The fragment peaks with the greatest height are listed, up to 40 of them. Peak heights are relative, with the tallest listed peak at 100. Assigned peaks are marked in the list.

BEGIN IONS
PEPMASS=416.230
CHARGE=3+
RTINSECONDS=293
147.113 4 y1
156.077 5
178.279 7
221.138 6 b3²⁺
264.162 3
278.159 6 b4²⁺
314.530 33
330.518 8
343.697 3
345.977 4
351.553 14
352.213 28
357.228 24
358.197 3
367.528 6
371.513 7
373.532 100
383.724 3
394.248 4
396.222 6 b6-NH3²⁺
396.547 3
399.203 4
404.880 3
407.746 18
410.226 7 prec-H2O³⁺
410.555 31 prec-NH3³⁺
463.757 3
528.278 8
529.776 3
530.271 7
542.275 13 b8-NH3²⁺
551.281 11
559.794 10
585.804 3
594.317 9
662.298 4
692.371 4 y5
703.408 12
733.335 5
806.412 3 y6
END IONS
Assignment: RQRNPRYEK
Estimated probability: 90%
Could also be: none
PTMs: none
Theoretical neutral mass: 1245.6691 Da
Matched intensity: 18%
Cleavages seen: 3 of 8
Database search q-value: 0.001

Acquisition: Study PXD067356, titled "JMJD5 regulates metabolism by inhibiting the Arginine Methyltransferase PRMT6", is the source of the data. Species in the dataset: Homo sapiens and Mus musculus. Sample conditions: genotype: JMJD5 catalytically dead mutant. Proteins were proteolysed with trypsin. Tandem mass spectra were obtained on Orbitrap Fusion Lumos by means of HCD fragmentation.